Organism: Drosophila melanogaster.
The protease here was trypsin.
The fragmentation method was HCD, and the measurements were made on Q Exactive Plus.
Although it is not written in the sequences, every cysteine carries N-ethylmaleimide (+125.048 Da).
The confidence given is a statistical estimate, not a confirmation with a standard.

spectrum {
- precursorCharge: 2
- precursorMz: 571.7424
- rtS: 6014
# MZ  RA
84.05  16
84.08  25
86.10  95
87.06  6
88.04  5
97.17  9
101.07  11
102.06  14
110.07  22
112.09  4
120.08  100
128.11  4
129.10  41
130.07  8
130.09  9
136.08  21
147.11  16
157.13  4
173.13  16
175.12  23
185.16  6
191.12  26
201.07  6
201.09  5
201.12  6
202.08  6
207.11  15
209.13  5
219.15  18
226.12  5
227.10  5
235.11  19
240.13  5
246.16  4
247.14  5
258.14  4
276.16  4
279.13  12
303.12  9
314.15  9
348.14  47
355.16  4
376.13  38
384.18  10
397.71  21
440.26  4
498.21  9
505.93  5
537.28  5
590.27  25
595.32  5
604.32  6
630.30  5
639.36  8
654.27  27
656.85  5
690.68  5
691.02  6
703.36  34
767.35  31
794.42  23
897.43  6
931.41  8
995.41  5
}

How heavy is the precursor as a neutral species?
It comes to 1141.470 Da, via (m/z − 1.00728) × 2.

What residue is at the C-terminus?
It is arginine (R).

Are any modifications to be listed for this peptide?
Yes, list oxidation on M5 and oxidation on M6.

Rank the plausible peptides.
#1 FCLGM(+15.99)M(+15.99)QR - 99%

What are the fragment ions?
m/z 120.08: F immonium
m/z 86.10: L/I immonium
m/z 348.14: a(2)
m/z 376.13: b(2)
m/z 703.36: y(6)-CH4SO
m/z 767.35: y(6)
m/z 654.27: y(5)
m/z 590.27: y(5)-CH4SO
m/z 175.12: y(1)
m/z 84.05: Q-NH3 immonium
m/z 101.07: Q immonium
m/z 384.18: y(6)²⁺
m/z 498.21: y(7)²⁺
m/z 931.41: y(7)-CH4SO
m/z 995.41: y(7)
m/z 112.09: R-NH3 immonium

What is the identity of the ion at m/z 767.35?
Identity of m/z 767.35: y(6) - the last 6 residues (LGMMQR), charge 1+.